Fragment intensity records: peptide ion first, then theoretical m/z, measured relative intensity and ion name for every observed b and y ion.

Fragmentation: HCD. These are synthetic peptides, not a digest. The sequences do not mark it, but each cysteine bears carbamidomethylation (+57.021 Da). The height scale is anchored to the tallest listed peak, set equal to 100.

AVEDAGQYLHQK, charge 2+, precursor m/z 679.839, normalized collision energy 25
mz=147.11; h=8.0; ion=y1,
mz=171.11; h=40.0; ion=b2,
mz=275.17; h=19.0; ion=y2,
mz=300.16; h=9.0; ion=b3,
mz=412.23; h=32.0; ion=y3,
mz=415.18; h=17.0; ion=b4,
mz=437.23; h=2.0; ion=y7²⁺,
mz=472.75; h=8.0; ion=y8²⁺,
mz=486.22; h=11.0; ion=b5,
mz=525.31; h=14.0; ion=y4,
mz=530.26; h=20.0; ion=y9²⁺,
mz=543.24; h=5.0; ion=b6,
mz=594.79; h=100.0; ion=y10²⁺,
mz=644.32; h=17.0; ion=y11²⁺,
mz=688.38; h=23.0; ion=y5,
mz=816.44; h=8.0; ion=y6,
mz=834.36; h=8.0; ion=b8,
mz=873.46; h=55.0; ion=y7,
mz=944.49; h=28.0; ion=y8,
mz=947.45; h=8.0; ion=b9,
mz=1059.52; h=37.0; ion=y9,
mz=1084.51; h=18.0; ion=b10,
mz=1188.56; h=47.0; ion=y10,
mz=1212.56; h=8.0; ion=b11

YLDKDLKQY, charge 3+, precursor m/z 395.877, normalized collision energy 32
mz=182.08; h=100.0; ion=y1,
mz=276.16; h=2.4; ion=y4²⁺,
mz=277.15; h=13.4; ion=b2,
mz=310.14; h=39.0; ion=y2,
mz=392.18; h=7.3; ion=b3,
mz=397.72; h=39.0; ion=y6²⁺,
mz=438.23; h=52.4; ion=y3,
mz=455.24; h=52.4; ion=y7²⁺,
mz=502.77; h=4.9; ion=b8²⁺,
mz=511.78; h=24.4; ion=y8²⁺,
mz=520.28; h=4.9; ion=b4,
mz=551.32; h=21.9; ion=y4,
mz=635.30; h=14.6; ion=b5,
mz=666.35; h=29.3; ion=y5,
mz=748.39; h=6.1; ion=b6,
mz=794.44; h=20.7; ion=y6,
mz=909.47; h=21.9; ion=y7

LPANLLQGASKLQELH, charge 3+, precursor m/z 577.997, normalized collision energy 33
mz=156.08; h=100.0; ion=y1,
mz=211.14; h=18.8; ion=b2,
mz=269.16; h=26.1; ion=y2,
mz=282.18; h=4.3; ion=b3,
mz=384.22; h=4.3; ion=y6²⁺,
mz=396.22; h=31.9; ion=b4,
mz=398.20; h=8.7; ion=y3,
mz=427.74; h=5.8; ion=y7²⁺,
mz=463.26; h=1.4; ion=y8²⁺,
mz=491.77; h=11.6; ion=y9²⁺,
mz=509.31; h=20.3; ion=b5,
mz=526.26; h=10.1; ion=y4,
mz=555.80; h=14.5; ion=y10²⁺,
mz=612.34; h=33.3; ion=y11²⁺,
mz=622.39; h=2.9; ion=b6,
mz=639.35; h=18.8; ion=y5,
mz=668.88; h=14.5; ion=y12²⁺,
mz=725.90; h=34.8; ion=y13²⁺,
mz=732.41; h=4.3; ion=b14²⁺,
mz=750.45; h=2.9; ion=b7,
mz=761.42; h=44.9; ion=y14²⁺,
mz=767.44; h=7.2; ion=y6,
mz=807.47; h=1.4; ion=b8,
mz=809.95; h=23.2; ion=y15²⁺,
mz=854.47; h=11.6; ion=y7,
mz=878.51; h=1.4; ion=b9,
mz=925.51; h=4.3; ion=y8,
mz=965.54; h=2.9; ion=b10,
mz=982.53; h=23.2; ion=y9,
mz=1110.59; h=7.2; ion=y10,
mz=1223.67; h=5.8; ion=y11,
mz=1463.82; h=1.4; ion=b14

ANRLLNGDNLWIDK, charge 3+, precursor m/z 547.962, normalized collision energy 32
mz=147.11; h=37.0; ion=y1,
mz=171.60; h=3.0; ion=b3²⁺,
mz=186.09; h=4.0; ion=b2,
mz=262.14; h=87.0; ion=y2,
mz=281.16; h=1.0; ion=y4²⁺,
mz=284.68; h=3.0; ion=b5²⁺,
mz=337.70; h=3.0; ion=y5²⁺,
mz=341.70; h=3.0; ion=b6²⁺,
mz=342.19; h=37.0; ion=b3,
mz=370.21; h=3.0; ion=b7²⁺,
mz=375.22; h=64.0; ion=y3,
mz=427.73; h=4.0; ion=b8²⁺,
mz=455.27; h=49.0; ion=b4,
mz=484.75; h=4.0; ion=b9²⁺,
mz=541.29; h=7.0; ion=b10²⁺,
mz=561.30; h=100.0; ion=y4,
mz=568.36; h=62.0; ion=b5,
mz=594.31; h=4.0; ion=y10²⁺,
mz=634.33; h=4.0; ion=b11²⁺,
mz=674.39; h=26.0; ion=y5,
mz=682.40; h=22.0; ion=b6,
mz=728.90; h=4.0; ion=y12²⁺,
mz=739.42; h=10.0; ion=b7,
mz=785.92; h=7.0; ion=y13²⁺,
mz=788.43; h=27.0; ion=y6,
mz=854.45; h=27.0; ion=b8,
mz=903.46; h=9.0; ion=y7,
mz=960.48; h=21.0; ion=y8,
mz=968.49; h=28.0; ion=b9,
mz=1074.52; h=12.0; ion=y9,
mz=1081.57; h=9.0; ion=b10,
mz=1267.65; h=2.0; ion=b11

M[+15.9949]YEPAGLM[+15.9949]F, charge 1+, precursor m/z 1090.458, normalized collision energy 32
mz=311.11; h=53.0; ion=b2,
mz=313.12; h=48.0; ion=y2,
mz=426.21; h=8.0; ion=y3,
mz=440.15; h=64.0; ion=b3,
mz=483.23; h=6.0; ion=y4,
mz=537.20; h=4.0; ion=b4,
mz=554.26; h=6.0; ion=y5,
mz=608.24; h=4.0; ion=b5,
mz=651.32; h=100.0; ion=y6,
mz=665.26; h=5.0; ion=b6,
mz=778.34; h=7.0; ion=b7,
mz=780.36; h=2.0; ion=y7,
mz=925.38; h=1.0; ion=b8

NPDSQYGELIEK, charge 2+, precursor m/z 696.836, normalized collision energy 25
mz=147.11; h=10.0; ion=y1,
mz=212.10; h=20.0; ion=b2,
mz=276.16; h=23.0; ion=y2,
mz=327.13; h=6.0; ion=b3,
mz=389.24; h=10.0; ion=y3,
mz=414.16; h=12.0; ion=b4,
mz=502.32; h=11.0; ion=y4,
mz=542.22; h=8.0; ion=b5,
mz=639.81; h=100.0; ion=y11²⁺,
mz=705.28; h=9.0; ion=b6,
mz=851.45; h=44.0; ion=y7,
mz=891.35; h=5.0; ion=b8,
mz=979.51; h=12.0; ion=y8,
mz=1004.43; h=6.0; ion=b9,
mz=1066.54; h=36.0; ion=y9,
mz=1117.52; h=6.0; ion=b10,
mz=1181.57; h=18.0; ion=y10,
mz=1246.56; h=2.0; ion=b11

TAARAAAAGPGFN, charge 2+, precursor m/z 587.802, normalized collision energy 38
mz=133.06; h=10.0; ion=y1,
mz=173.09; h=7.0; ion=b2,
mz=244.13; h=1.0; ion=b3,
mz=280.13; h=7.0; ion=y2,
mz=307.17; h=1.0; ion=b7²⁺,
mz=337.15; h=1.0; ion=y3,
mz=342.69; h=3.0; ion=b8²⁺,
mz=400.23; h=9.0; ion=b4,
mz=419.73; h=2.0; ion=b10²⁺,
mz=434.20; h=16.0; ion=y4,
mz=448.24; h=2.0; ion=b11²⁺,
mz=471.27; h=4.0; ion=b5,
mz=491.22; h=6.0; ion=y5,
mz=542.30; h=12.0; ion=b6,
mz=613.34; h=25.0; ion=b7,
mz=684.38; h=36.0; ion=b8,
mz=741.40; h=100.0; ion=b9,
mz=895.47; h=51.0; ion=b11,
mz=1002.51; h=2.0; ion=y11,
mz=1042.54; h=1.0; ion=b12

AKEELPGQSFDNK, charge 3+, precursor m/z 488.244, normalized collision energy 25
mz=147.11; h=3.0; ion=y1,
mz=200.14; h=10.0; ion=b2,
mz=261.16; h=30.0; ion=y2,
mz=262.13; h=3.0; ion=y4²⁺,
mz=286.16; h=3.0; ion=b5²⁺,
mz=305.65; h=11.0; ion=y5²⁺,
mz=329.18; h=4.0; ion=b3,
mz=334.68; h=15.0; ion=b6²⁺,
mz=363.20; h=10.0; ion=b7²⁺,
mz=369.67; h=7.0; ion=y6²⁺,
mz=376.18; h=17.0; ion=y3,
mz=427.22; h=11.0; ion=b8²⁺,
mz=446.71; h=100.0; ion=y8²⁺,
mz=458.22; h=19.0; ion=b4,
mz=470.74; h=6.0; ion=b9²⁺,
mz=503.25; h=7.0; ion=y9²⁺,
mz=523.25; h=28.0; ion=y4,
mz=571.31; h=90.0; ion=b5,
mz=610.28; h=90.0; ion=y5,
mz=668.36; h=1.0; ion=b6,
mz=696.34; h=2.0; ion=y12²⁺,
mz=725.38; h=17.0; ion=b7,
mz=738.34; h=11.0; ion=y6,
mz=795.36; h=23.0; ion=y7,
mz=853.44; h=7.0; ion=b8,
mz=892.42; h=9.0; ion=y8,
mz=940.47; h=2.0; ion=b9

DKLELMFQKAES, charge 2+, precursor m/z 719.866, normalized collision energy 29
mz=106.05; h=14.8; ion=y1,
mz=235.09; h=11.1; ion=y2,
mz=244.13; h=88.9; ion=b2,
mz=306.13; h=11.1; ion=y3,
mz=357.21; h=62.9; ion=b3,
mz=434.22; h=62.9; ion=y4,
mz=486.26; h=62.9; ion=b4,
mz=562.28; h=29.6; ion=y5,
mz=567.30; h=7.4; ion=b9²⁺,
mz=598.30; h=7.4; ion=y10²⁺,
mz=599.34; h=48.1; ion=b5,
mz=602.82; h=48.1; ion=b10²⁺,
mz=662.35; h=25.9; ion=y11²⁺,
mz=667.34; h=100.0; ion=b11²⁺,
mz=709.35; h=59.3; ion=y6,
mz=730.38; h=44.4; ion=b6,
mz=840.39; h=59.3; ion=y7,
mz=877.45; h=18.5; ion=b7,
mz=953.48; h=40.7; ion=y8,
mz=1005.51; h=33.3; ion=b8,
mz=1082.52; h=48.1; ion=y9,
mz=1133.60; h=14.8; ion=b9,
mz=1195.60; h=33.3; ion=y10,
mz=1204.64; h=11.1; ion=b10

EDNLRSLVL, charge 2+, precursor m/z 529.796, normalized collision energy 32
mz=132.10; h=51.0; ion=y1,
mz=231.17; h=26.0; ion=y2,
mz=245.08; h=6.0; ion=b2,
mz=358.17; h=5.0; ion=b6²⁺,
mz=359.12; h=3.0; ion=b3,
mz=414.71; h=3.0; ion=b7²⁺,
mz=587.39; h=15.0; ion=y5,
mz=628.30; h=8.0; ion=b5,
mz=700.47; h=8.0; ion=y6,
mz=715.34; h=26.0; ion=b6,
mz=814.51; h=23.0; ion=y7,
mz=828.42; h=100.0; ion=b7,
mz=927.49; h=52.0; ion=b8,
mz=929.54; h=8.0; ion=y8

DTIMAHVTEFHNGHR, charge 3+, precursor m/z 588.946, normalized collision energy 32
mz=175.12; h=22.0; ion=y1,
mz=217.08; h=33.0; ion=b2,
mz=310.65; h=19.0; ion=y5²⁺,
mz=330.17; h=24.0; ion=b3,
mz=369.20; h=17.0; ion=y3,
mz=384.19; h=23.0; ion=y6²⁺,
mz=384.69; h=6.0; ion=b7²⁺,
mz=448.71; h=3.0; ion=y7²⁺,
mz=461.21; h=7.0; ion=b4,
mz=483.24; h=47.0; ion=y4,
mz=499.23; h=16.0; ion=y8²⁺,
mz=499.73; h=3.0; ion=b9²⁺,
mz=532.24; h=2.0; ion=b5,
mz=548.77; h=27.0; ion=y9²⁺,
mz=617.30; h=77.0; ion=y10²⁺,
mz=620.30; h=27.0; ion=y5,
mz=641.80; h=4.0; ion=b11²⁺,
mz=652.82; h=73.0; ion=y11²⁺,
mz=669.30; h=12.0; ion=b6,
mz=698.82; h=2.0; ion=b12²⁺,
mz=718.34; h=100.0; ion=y12²⁺,
mz=767.37; h=21.0; ion=y6,
mz=768.37; h=13.0; ion=b7,
mz=774.88; h=38.0; ion=y13²⁺,
mz=795.86; h=2.0; ion=b14²⁺,
mz=869.42; h=3.0; ion=b8,
mz=896.41; h=16.0; ion=y7,
mz=997.46; h=73.0; ion=y8,
mz=998.46; h=35.0; ion=b9,
mz=1096.53; h=32.0; ion=y9,
mz=1145.53; h=9.0; ion=b10,
mz=1233.59; h=3.0; ion=y10,
mz=1304.62; h=1.0; ion=y11

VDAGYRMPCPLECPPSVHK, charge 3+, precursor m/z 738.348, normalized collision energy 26
mz=147.11; h=7.0; ion=y1,
mz=215.10; h=42.0; ion=b2,
mz=284.17; h=12.0; ion=y2,
mz=286.14; h=5.0; ion=b3,
mz=332.69; h=19.0; ion=y6²⁺,
mz=412.71; h=13.0; ion=y7²⁺,
mz=477.23; h=4.0; ion=y8²⁺,
mz=525.73; h=26.0; ion=b9²⁺,
mz=574.25; h=15.0; ion=b10²⁺,
mz=582.30; h=48.0; ion=y10²⁺,
mz=630.80; h=28.0; ion=b11²⁺,
mz=664.38; h=100.0; ion=y6,
mz=695.32; h=25.0; ion=b12²⁺,
mz=710.84; h=16.0; ion=y12²⁺,
mz=775.33; h=11.0; ion=b13²⁺,
mz=793.37; h=16.0; ion=b7,
mz=824.41; h=59.0; ion=y7,
mz=854.41; h=7.0; ion=y14²⁺,
mz=935.94; h=7.0; ion=y15²⁺,
mz=953.45; h=51.0; ion=y8,
mz=964.45; h=30.0; ion=y16²⁺,
mz=965.44; h=13.0; ion=b17²⁺,
mz=999.97; h=53.0; ion=y17²⁺,
mz=1050.45; h=55.0; ion=b9,
mz=1057.48; h=34.0; ion=y18²⁺,
mz=1163.59; h=26.0; ion=y10,
mz=1389.63; h=5.0; ion=b12

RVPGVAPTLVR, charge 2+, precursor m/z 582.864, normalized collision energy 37
mz=175.12; h=62.0; ion=y1,
mz=256.18; h=21.0; ion=b2,
mz=274.19; h=4.0; ion=y2,
mz=290.68; h=2.0; ion=b6²⁺,
mz=339.21; h=3.0; ion=b7²⁺,
mz=387.27; h=2.0; ion=y3,
mz=389.73; h=3.0; ion=b8²⁺,
mz=410.25; h=3.0; ion=b4,
mz=446.27; h=2.0; ion=b9²⁺,
mz=455.28; h=14.0; ion=y9²⁺,
mz=504.81; h=1.0; ion=y10²⁺,
mz=509.32; h=10.0; ion=b5,
mz=580.36; h=32.0; ion=b6,
mz=585.37; h=21.0; ion=y5,
mz=656.41; h=15.0; ion=y6,
mz=755.48; h=5.0; ion=y7,
mz=778.46; h=24.0; ion=b8,
mz=812.50; h=16.0; ion=y8,
mz=891.54; h=24.0; ion=b9,
mz=909.55; h=100.0; ion=y9,
mz=990.61; h=14.0; ion=b10,
mz=1008.62; h=25.0; ion=y10